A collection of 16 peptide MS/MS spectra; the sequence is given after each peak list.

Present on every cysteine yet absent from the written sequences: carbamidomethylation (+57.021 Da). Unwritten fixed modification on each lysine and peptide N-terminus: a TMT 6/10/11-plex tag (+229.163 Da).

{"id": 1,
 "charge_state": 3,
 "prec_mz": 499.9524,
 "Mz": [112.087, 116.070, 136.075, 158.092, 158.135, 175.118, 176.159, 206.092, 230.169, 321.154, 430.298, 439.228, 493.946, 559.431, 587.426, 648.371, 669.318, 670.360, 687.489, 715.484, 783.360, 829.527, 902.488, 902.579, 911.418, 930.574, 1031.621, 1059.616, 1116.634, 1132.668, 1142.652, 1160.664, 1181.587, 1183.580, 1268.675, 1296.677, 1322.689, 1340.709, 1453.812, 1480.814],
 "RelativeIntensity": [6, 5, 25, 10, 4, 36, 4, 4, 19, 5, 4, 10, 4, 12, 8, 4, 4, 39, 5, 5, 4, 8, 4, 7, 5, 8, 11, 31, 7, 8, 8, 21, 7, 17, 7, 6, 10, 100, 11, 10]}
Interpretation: KQNTETYR
ID confidence: 0.99
Theoretical neutral mass: 1496.8353 Da; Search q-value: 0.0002; Source protein: 14-3-3 domain-containing protein (NEMVEDRAFT_v1g184113, A7S0E0)
Ion assignments:
| m/z | ion |
|---|---|
| 175.12 | y1 |
| 439.23 | y3 |
| 669.32 | y5 |
| 783.36 | y6 |
| 911.42 | y7 |
| 587.43 | b1 |
| 715.48 | b2 |
| 829.53 | b3 |
| 930.57 | b4 |
| 1059.62 | b5 |
| 1160.66 | b6 |
| 158.09 | y1-NH3 |
| 321.15 | y2-NH3 |
| 1142.65 | b6-H2O |
| 559.43 | a1 |
| 687.49 | a2 |
| 902.58 | a4 |
| 1031.62 | a5 |
| 1132.67 | a6 |
| 493.95 | precursor-H2O+++ |
| 112.09 | imm(R-NH3) |
| 136.08 | imm(Y) |
| 230.17 | whole tag |

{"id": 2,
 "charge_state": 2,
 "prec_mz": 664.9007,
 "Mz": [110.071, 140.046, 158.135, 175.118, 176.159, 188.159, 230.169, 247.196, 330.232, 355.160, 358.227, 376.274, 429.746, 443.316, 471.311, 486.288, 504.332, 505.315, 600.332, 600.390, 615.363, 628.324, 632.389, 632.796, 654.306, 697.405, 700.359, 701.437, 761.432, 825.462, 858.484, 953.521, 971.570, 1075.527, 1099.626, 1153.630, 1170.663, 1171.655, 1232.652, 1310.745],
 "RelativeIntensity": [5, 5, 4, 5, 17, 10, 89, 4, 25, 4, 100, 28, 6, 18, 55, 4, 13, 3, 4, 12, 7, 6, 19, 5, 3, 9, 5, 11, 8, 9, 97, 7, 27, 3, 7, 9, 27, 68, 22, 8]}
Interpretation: QLPEQQK
ID confidence: 0.99
Theoretical neutral mass: 1327.7865 Da; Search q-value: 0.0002; Source protein: Tetratricopeptide repeat protein 29 (NEMVEDRAFT_v1g61117, A7RN65)
Ion assignments:
| m/z | ion |
|---|---|
| 376.27 | y1 |
| 504.33 | y2 |
| 632.39 | y3 |
| 761.43 | y4 |
| 858.48 | y5 |
| 429.75 | y5++ |
| 971.57 | y6 |
| 486.29 | y6++ |
| 358.23 | b1 |
| 471.31 | b2 |
| 697.41 | b4 |
| 825.46 | b5 |
| 953.52 | b6 |
| 615.36 | y3-NH3 |
| 330.23 | a1 |
| 443.32 | a2 |
| 355.16 | int(PEQ) |
| 230.17 | whole tag |

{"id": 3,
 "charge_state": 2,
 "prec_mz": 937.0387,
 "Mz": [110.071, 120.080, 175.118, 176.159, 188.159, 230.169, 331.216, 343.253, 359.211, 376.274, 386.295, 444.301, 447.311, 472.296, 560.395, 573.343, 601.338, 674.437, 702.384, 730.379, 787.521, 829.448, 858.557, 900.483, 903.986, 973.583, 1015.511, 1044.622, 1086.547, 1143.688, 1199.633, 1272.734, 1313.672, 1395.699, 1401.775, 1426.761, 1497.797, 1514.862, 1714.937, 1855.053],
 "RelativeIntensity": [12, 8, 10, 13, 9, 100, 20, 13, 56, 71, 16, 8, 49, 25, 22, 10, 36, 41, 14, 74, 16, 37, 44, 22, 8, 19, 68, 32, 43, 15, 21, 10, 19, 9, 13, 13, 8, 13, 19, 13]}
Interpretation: ELEEVADAINLAK
ID confidence: 0.99
Theoretical neutral mass: 1872.0610 Da; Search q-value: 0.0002
Ion assignments:
| m/z | ion |
|---|---|
| 376.27 | y1 |
| 447.31 | y2 |
| 560.40 | y3 |
| 674.44 | y4 |
| 787.52 | y5 |
| 858.56 | y6 |
| 973.58 | y7 |
| 1044.62 | y8 |
| 1143.69 | y9 |
| 1272.73 | y10 |
| 1401.78 | y11 |
| 1514.86 | y12 |
| 359.21 | b1 |
| 472.30 | b2 |
| 601.34 | b3 |
| 730.38 | b4 |
| 829.45 | b5 |
| 900.48 | b6 |
| 1015.51 | b7 |
| 1086.55 | b8 |
| 1199.63 | b9 |
| 1313.67 | b10 |
| 1426.76 | b11 |
| 1497.80 | b12 |
| 331.22 | a1 |
| 444.30 | a2 |
| 573.34 | a3 |
| 702.38 | a4 |
| 230.17 | whole tag |

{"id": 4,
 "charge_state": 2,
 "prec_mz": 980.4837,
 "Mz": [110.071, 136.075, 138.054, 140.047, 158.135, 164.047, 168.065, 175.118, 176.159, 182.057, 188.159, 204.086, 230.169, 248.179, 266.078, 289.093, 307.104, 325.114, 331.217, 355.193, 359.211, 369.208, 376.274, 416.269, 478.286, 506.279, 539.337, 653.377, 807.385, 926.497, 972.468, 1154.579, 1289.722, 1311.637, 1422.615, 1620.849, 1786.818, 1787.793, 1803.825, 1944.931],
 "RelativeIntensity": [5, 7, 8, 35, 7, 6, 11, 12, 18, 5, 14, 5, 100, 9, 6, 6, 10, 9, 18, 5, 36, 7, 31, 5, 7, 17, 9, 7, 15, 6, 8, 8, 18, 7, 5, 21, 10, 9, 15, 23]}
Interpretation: EFWDNNSGQNYK
ID confidence: 0.99
Theoretical neutral mass: 1958.9528 Da; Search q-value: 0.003; Source protein: CBM21 domain-containing protein (NEMVEDRAFT_v1g103742, A7S413)
Ion assignments:
| m/z | ion |
|---|---|
| 376.27 | y1 |
| 539.34 | y2 |
| 653.38 | y3 |
| 359.21 | b1 |
| 506.28 | b2 |
| 807.39 | b4 |
| 331.22 | a1 |
| 478.29 | a2 |
| 136.08 | imm(Y) |
| 230.17 | whole tag |

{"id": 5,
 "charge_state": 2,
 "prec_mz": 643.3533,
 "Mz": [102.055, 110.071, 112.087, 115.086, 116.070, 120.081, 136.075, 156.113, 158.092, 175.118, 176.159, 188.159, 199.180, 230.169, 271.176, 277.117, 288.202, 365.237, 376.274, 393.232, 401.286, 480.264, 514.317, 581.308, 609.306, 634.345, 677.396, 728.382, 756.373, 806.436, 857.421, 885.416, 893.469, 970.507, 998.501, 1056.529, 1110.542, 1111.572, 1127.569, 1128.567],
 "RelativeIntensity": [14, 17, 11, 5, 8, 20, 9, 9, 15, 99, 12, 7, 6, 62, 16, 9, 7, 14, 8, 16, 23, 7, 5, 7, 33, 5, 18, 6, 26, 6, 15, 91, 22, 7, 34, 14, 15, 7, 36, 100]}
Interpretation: YSEFELLR
ID confidence: 0.99
Theoretical neutral mass: 1284.6917 Da; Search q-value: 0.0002; Source protein: PX domain-containing protein (NEMVEDRAFT_v1g246794, A7SQP0)
Ion assignments:
| m/z | ion |
|---|---|
| 175.12 | y1 |
| 288.20 | y2 |
| 401.29 | y3 |
| 677.40 | y5 |
| 806.44 | y6 |
| 893.47 | y7 |
| 393.23 | b1 |
| 480.26 | b2 |
| 609.31 | b3 |
| 756.37 | b4 |
| 885.42 | b5 |
| 998.50 | b6 |
| 158.09 | y1-NH3 |
| 271.18 | y2-NH3 |
| 365.24 | a1 |
| 581.31 | a3 |
| 728.38 | a4 |
| 857.42 | a5 |
| 970.51 | a6 |
| 634.35 | precursor-H2O++ |
| 277.12 | int(EF) |
| 102.06 | imm(E) |
| 112.09 | imm(R-NH3) |
| 120.08 | imm(F) |
| 136.08 | imm(Y) |
| 230.17 | whole tag |

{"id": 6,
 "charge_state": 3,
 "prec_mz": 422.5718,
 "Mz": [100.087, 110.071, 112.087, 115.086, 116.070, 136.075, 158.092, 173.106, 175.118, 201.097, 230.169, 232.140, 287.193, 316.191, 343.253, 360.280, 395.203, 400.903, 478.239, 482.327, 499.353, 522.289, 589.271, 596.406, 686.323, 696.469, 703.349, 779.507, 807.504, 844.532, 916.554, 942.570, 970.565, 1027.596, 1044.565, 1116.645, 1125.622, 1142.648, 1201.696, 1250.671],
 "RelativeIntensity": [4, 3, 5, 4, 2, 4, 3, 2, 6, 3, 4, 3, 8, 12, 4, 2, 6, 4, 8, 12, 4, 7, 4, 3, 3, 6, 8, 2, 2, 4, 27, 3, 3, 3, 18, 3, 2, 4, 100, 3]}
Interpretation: LRPQM(+15.99)YGR
ID confidence: 0.90
Theoretical neutral mass: 1264.6913 Da; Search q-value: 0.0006; Source protein: Uncharacterized protein (NEMVEDRAFT_v1g214960, A7SNH9)
Ion assignments:
| m/z | ion |
|---|---|
| 175.12 | y1 |
| 232.14 | y2 |
| 395.20 | y3 |
| 343.25 | b1 |
| 499.35 | b2 |
| 596.41 | b3 |
| 158.09 | y1-NH3 |
| 478.24 | y4-CH4SO |
| 703.35 | y6-CH4SO |
| 482.33 | b2-NH3 |
| 807.50 | b5-CH4SO |
| 970.57 | b6-CH4SO |
| 112.09 | imm(R-NH3) |
| 136.08 | imm(Y) |
| 230.17 | whole tag |

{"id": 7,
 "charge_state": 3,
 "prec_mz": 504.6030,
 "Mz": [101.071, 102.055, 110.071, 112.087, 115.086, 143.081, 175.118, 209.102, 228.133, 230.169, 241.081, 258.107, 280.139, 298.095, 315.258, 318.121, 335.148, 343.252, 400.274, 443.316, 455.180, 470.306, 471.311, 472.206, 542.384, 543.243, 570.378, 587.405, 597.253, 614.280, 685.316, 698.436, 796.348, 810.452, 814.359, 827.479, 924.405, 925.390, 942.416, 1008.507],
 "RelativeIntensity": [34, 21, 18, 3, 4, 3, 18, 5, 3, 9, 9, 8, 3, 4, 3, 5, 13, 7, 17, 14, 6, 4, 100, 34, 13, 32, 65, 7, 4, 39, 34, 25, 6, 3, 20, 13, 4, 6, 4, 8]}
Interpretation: IGAVQEAAAHCR
ID confidence: 0.99
Theoretical neutral mass: 1510.7877 Da; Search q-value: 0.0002; Source protein: Multifunctional protein CAD (NEMVEDRAFT_v1g189113, A7SF31)
Ion assignments:
| m/z | ion |
|---|---|
| 175.12 | y1 |
| 335.15 | y2 |
| 472.21 | y3 |
| 543.24 | y4 |
| 614.28 | y5 |
| 685.32 | y6 |
| 814.36 | y7 |
| 942.42 | y8 |
| 343.25 | b1 |
| 400.27 | b2 |
| 471.31 | b3 |
| 570.38 | b4 |
| 698.44 | b5 |
| 827.48 | b6 |
| 318.12 | y2-NH3 |
| 455.18 | y3-NH3 |
| 597.25 | y5-NH3 |
| 796.35 | y7-H2O |
| 924.41 | y8-H2O |
| 925.39 | y8-NH3 |
| 810.45 | b6-NH3 |
| 315.26 | a1 |
| 443.32 | a3 |
| 542.38 | a4 |
| 115.09 | int(AA-CO) |
| 143.08 | int(AA) |
| 209.10 | int(AH) |
| 228.13 | int(VQ) |
| 258.11 | int(QE) |
| 280.14 | int(AAH) |
| 298.10 | int(HC) |
| 101.07 | imm(Q) |
| 102.06 | imm(E) |
| 110.07 | imm(H) |
| 112.09 | imm(R-NH3) |
| 230.17 | whole tag |

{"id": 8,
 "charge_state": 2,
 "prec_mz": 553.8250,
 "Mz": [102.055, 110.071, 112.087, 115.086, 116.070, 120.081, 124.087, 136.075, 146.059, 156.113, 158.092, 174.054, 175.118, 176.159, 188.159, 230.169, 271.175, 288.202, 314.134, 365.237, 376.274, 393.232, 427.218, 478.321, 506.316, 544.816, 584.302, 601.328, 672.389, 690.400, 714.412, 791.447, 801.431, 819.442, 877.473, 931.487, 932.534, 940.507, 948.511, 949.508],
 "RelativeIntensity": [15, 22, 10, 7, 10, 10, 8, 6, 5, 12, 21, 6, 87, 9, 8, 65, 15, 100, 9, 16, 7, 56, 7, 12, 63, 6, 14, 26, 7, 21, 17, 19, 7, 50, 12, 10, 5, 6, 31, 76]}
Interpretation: YLPSELR
ID confidence: 0.99
Theoretical neutral mass: 1105.6334 Da; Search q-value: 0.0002; Source protein: PHD finger protein 10 (NEMVEDRAFT_v1g121841, A7SKM5)
Ion assignments:
| m/z | ion |
|---|---|
| 175.12 | y1 |
| 288.20 | y2 |
| 601.33 | y5 |
| 714.41 | y6 |
| 393.23 | b1 |
| 506.32 | b2 |
| 690.40 | b4 |
| 819.44 | b5 |
| 932.53 | b6 |
| 158.09 | y1-NH3 |
| 271.18 | y2-NH3 |
| 584.30 | y5-NH3 |
| 672.39 | b4-H2O |
| 801.43 | b5-H2O |
| 365.24 | a1 |
| 478.32 | a2 |
| 791.45 | a5 |
| 544.82 | precursor-H2O++ |
| 314.13 | int(PSE) |
| 427.22 | int(LPSE) |
| 102.06 | imm(E) |
| 112.09 | imm(R-NH3) |
| 136.08 | imm(Y) |
| 230.17 | whole tag |

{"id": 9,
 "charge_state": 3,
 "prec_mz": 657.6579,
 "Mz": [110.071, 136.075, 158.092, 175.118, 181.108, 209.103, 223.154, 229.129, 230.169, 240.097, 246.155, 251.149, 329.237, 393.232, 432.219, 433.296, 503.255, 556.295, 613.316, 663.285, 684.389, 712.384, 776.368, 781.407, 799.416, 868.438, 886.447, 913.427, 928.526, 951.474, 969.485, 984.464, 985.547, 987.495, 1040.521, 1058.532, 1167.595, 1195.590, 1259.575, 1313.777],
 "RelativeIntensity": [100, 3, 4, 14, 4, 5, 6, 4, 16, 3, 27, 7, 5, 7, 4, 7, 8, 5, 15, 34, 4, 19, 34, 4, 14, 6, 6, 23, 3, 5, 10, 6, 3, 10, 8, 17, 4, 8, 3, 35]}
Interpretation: YYGVSSTAHLCAGEAR
ID confidence: 0.99
Theoretical neutral mass: 1969.9519 Da; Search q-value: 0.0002; Source protein: Peptidase S1 domain-containing protein (NEMVEDRAFT_v1g124772, A7SNF5)
Ion assignments:
| m/z | ion |
|---|---|
| 175.12 | y1 |
| 246.16 | y2 |
| 432.22 | y4 |
| 503.26 | y5 |
| 663.29 | y6 |
| 776.37 | y7 |
| 913.43 | y8 |
| 984.46 | y9 |
| 1259.58 | y12 |
| 393.23 | b1 |
| 556.30 | b2 |
| 613.32 | b3 |
| 712.38 | b4 |
| 799.42 | b5 |
| 886.45 | b6 |
| 987.50 | b7 |
| 1058.53 | b8 |
| 1195.59 | b9 |
| 158.09 | y1-NH3 |
| 229.13 | y2-NH3 |
| 781.41 | b5-H2O |
| 868.44 | b6-H2O |
| 969.49 | b7-H2O |
| 1040.52 | b8-H2O |
| 684.39 | a4 |
| 1167.60 | a9 |
| 181.11 | int(AH-CO) |
| 209.10 | int(AH) |
| 223.15 | int(HL-CO) |
| 251.15 | int(HL) |
| 110.07 | imm(H) |
| 136.08 | imm(Y) |
| 230.17 | whole tag |

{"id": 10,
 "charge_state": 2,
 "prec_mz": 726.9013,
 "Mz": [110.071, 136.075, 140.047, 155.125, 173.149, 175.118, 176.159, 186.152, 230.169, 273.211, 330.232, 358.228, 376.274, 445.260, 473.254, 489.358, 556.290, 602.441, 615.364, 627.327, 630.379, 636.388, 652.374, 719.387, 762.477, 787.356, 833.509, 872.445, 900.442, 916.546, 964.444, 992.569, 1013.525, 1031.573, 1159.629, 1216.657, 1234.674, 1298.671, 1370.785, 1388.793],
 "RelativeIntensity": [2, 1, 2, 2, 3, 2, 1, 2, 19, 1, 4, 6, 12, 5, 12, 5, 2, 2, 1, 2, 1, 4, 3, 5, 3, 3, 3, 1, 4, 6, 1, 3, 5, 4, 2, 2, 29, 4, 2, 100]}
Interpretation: QDM(+15.99)ACLLK
ID confidence: 0.99
Theoretical neutral mass: 1451.7882 Da; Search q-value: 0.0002
Ion assignments:
| m/z | ion |
|---|---|
| 376.27 | y1 |
| 489.36 | y2 |
| 602.44 | y3 |
| 762.48 | y4 |
| 833.51 | y5 |
| 358.23 | b1 |
| 473.25 | b2 |
| 964.44 | b6 |
| 916.55 | y6-CH4SO |
| 1031.57 | y7-CH4SO |
| 556.29 | b3-CH4SO |
| 627.33 | b4-CH4SO |
| 787.36 | b5-CH4SO |
| 900.44 | b6-CH4SO |
| 1013.53 | b7-CH4SO |
| 330.23 | a1 |
| 445.26 | a2 |
| 230.17 | whole tag |

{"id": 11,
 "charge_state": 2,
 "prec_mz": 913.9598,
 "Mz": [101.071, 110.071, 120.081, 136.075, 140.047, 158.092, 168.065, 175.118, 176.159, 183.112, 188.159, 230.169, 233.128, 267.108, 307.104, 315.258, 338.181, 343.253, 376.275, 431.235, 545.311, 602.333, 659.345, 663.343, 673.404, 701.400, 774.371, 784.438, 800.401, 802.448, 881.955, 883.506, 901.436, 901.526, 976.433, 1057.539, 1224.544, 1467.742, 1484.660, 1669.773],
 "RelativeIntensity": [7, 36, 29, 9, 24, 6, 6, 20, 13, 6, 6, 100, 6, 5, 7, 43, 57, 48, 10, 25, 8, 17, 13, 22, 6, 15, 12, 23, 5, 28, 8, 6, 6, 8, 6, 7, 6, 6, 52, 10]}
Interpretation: IPYTFSDDIDQAGR
ID confidence: 0.99
Theoretical neutral mass: 1825.9049 Da; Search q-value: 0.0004; Source protein: Nematocyst expressed protein 6 (K7Z9Q9)
Ion assignments:
| m/z | ion |
|---|---|
| 175.12 | y1 |
| 431.24 | y4 |
| 659.35 | y6 |
| 774.37 | y7 |
| 976.43 | y9 |
| 1224.54 | y11 |
| 1484.66 | y13 |
| 343.25 | b1 |
| 158.09 | y1-NH3 |
| 315.26 | a1 |
| 101.07 | imm(Q) |
| 120.08 | imm(F) |
| 136.08 | imm(Y) |
| 230.17 | whole tag |

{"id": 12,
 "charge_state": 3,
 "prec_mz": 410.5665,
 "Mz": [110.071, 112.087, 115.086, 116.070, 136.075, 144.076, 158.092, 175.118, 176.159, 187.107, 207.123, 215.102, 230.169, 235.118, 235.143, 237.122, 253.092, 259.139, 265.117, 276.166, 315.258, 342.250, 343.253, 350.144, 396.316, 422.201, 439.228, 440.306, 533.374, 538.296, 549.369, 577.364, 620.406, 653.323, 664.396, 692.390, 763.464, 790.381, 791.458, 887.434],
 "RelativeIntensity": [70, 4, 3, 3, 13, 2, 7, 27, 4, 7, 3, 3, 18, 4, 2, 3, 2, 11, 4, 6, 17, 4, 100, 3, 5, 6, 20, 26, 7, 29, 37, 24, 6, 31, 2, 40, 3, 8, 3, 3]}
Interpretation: IPHDVYTR
ID confidence: 0.99
Theoretical neutral mass: 1228.6767 Da; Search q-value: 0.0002
Ion assignments:
| m/z | ion |
|---|---|
| 175.12 | y1 |
| 276.17 | y2 |
| 439.23 | y3 |
| 538.30 | y4 |
| 653.32 | y5 |
| 790.38 | y6 |
| 887.43 | y7 |
| 343.25 | b1 |
| 440.31 | b2 |
| 577.36 | b3 |
| 692.39 | b4 |
| 791.46 | b5 |
| 158.09 | y1-NH3 |
| 259.14 | y2-NH3 |
| 422.20 | y3-NH3 |
| 315.26 | a1 |
| 549.37 | a3 |
| 664.40 | a4 |
| 763.46 | a5 |
| 187.11 | int(DV-CO) |
| 207.12 | int(PH-CO) |
| 215.10 | int(DV) |
| 235.12 | int(PH) |
| 237.12 | int(YT-CO) |
| 253.09 | int(HD) |
| 265.12 | int(YT) |
| 350.14 | int(PHD) |
| 110.07 | imm(H) |
| 112.09 | imm(R-NH3) |
| 136.08 | imm(Y) |
| 230.17 | whole tag |

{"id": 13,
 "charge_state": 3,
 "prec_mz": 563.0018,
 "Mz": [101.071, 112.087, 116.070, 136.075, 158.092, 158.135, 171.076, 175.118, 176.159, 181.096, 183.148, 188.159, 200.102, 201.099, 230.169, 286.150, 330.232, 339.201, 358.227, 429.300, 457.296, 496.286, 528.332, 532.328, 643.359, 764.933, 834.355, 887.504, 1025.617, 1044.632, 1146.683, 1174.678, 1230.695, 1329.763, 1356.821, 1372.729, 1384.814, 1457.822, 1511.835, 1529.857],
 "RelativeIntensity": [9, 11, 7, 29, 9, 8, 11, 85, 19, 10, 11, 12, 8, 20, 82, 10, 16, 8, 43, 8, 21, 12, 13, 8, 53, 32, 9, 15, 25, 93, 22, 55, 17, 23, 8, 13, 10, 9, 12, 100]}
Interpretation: QVADSSKPLQR
ID confidence: 0.99
Theoretical neutral mass: 1685.9830 Da; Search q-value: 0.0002; Source protein: cGMP-dependent protein kinase (NEMVEDRAFT_v1g244400, A7SCZ7)
Ion assignments:
| m/z | ion |
|---|---|
| 175.12 | y1 |
| 1044.63 | y7 |
| 1230.70 | y9 |
| 1329.76 | y10 |
| 358.23 | b1 |
| 457.30 | b2 |
| 528.33 | b3 |
| 643.36 | b4 |
| 1174.68 | b7 |
| 1384.81 | b9 |
| 158.09 | y1-NH3 |
| 286.15 | y2-NH3 |
| 496.29 | y4-NH3 |
| 330.23 | a1 |
| 429.30 | a2 |
| 1146.68 | a7 |
| 1356.82 | a9 |
| 339.20 | int(PLQ) |
| 532.33 | int(SSK) |
| 101.07 | imm(Q) |
| 112.09 | imm(R-NH3) |
| 230.17 | whole tag |

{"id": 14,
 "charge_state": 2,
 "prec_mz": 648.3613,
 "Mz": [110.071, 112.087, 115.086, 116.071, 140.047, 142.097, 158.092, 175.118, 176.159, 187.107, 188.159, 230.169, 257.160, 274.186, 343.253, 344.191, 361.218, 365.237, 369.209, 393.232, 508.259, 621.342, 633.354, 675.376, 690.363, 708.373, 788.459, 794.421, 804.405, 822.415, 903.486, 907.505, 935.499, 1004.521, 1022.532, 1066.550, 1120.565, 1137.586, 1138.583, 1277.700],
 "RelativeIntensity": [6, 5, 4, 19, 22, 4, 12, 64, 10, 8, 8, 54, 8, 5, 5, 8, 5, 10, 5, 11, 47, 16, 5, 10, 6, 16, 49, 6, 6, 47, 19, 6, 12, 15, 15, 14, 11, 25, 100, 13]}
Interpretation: YDISNISVR
ID confidence: 0.99
Theoretical neutral mass: 1294.7084 Da; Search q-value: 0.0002; Source protein: Rho guanine nucleotide exchange factor 7 (NEMVEDRAFT_v1g245940, A7SKW6)
Ion assignments:
| m/z | ion |
|---|---|
| 175.12 | y1 |
| 274.19 | y2 |
| 361.22 | y3 |
| 675.38 | y6 |
| 788.46 | y7 |
| 903.49 | y8 |
| 393.23 | b1 |
| 508.26 | b2 |
| 621.34 | b3 |
| 708.37 | b4 |
| 822.42 | b5 |
| 935.50 | b6 |
| 1022.53 | b7 |
| 158.09 | y1-NH3 |
| 257.16 | y2-NH3 |
| 344.19 | y3-NH3 |
| 690.36 | b4-H2O |
| 804.41 | b5-H2O |
| 1004.52 | b7-H2O |
| 365.24 | a1 |
| 794.42 | a5 |
| 907.51 | a6 |
| 187.11 | int(SV) |
| 112.09 | imm(R-NH3) |
| 230.17 | whole tag |

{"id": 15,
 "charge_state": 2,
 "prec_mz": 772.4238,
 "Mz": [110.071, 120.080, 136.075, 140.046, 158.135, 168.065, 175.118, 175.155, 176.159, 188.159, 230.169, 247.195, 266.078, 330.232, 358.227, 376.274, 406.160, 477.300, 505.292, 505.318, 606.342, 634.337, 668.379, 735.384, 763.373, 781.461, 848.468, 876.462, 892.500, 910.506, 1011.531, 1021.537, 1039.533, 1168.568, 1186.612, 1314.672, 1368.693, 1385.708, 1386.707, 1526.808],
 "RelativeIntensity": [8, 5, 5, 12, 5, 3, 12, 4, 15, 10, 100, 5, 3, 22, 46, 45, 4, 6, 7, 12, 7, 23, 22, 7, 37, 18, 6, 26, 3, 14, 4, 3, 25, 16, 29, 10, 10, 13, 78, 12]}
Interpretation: QFEELYEK
ID confidence: 0.99
Theoretical neutral mass: 1542.8336 Da; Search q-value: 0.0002
Ion assignments:
| m/z | ion |
|---|---|
| 376.27 | y1 |
| 505.32 | y2 |
| 668.38 | y3 |
| 781.46 | y4 |
| 910.51 | y5 |
| 1186.61 | y7 |
| 358.23 | b1 |
| 505.29 | b2 |
| 634.34 | b3 |
| 763.37 | b4 |
| 876.46 | b5 |
| 1039.53 | b6 |
| 1168.57 | b7 |
| 892.50 | y5-H2O |
| 330.23 | a1 |
| 477.30 | a2 |
| 606.34 | a3 |
| 735.38 | a4 |
| 848.47 | a5 |
| 1011.53 | a6 |
| 406.16 | int(FEE) |
| 120.08 | imm(F) |
| 136.08 | imm(Y) |
| 230.17 | whole tag |

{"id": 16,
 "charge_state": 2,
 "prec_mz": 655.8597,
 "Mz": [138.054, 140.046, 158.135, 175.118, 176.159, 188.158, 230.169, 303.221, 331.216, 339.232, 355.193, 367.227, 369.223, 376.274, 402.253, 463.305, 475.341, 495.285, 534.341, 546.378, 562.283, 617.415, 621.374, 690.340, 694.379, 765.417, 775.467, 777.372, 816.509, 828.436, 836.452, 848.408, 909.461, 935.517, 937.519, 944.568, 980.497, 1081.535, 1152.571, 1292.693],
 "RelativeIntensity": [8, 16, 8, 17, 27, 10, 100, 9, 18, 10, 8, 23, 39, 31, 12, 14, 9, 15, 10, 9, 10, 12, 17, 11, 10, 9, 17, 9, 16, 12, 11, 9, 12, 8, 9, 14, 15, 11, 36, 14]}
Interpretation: TACQSASK
ID confidence: 0.99
Theoretical neutral mass: 1309.7066 Da; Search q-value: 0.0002; Source protein: Rho GTPase-activating protein 44 (NEMVEDRAFT_v1g159777, A7RKJ0)
Ion assignments:
| m/z | ion |
|---|---|
| 376.27 | y1 |
| 463.31 | y2 |
| 534.34 | y3 |
| 621.37 | y4 |
| 909.46 | y6 |
| 980.50 | y7 |
| 331.22 | b1 |
| 402.25 | b2 |
| 562.28 | b3 |
| 690.34 | b4 |
| 777.37 | b5 |
| 848.41 | b6 |
| 303.22 | a1 |
| 230.17 | whole tag |

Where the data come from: Sample from Nematostella vectensis. Proteins were subjected to digestion with trypsin. Acquisition was done on Q Exactive.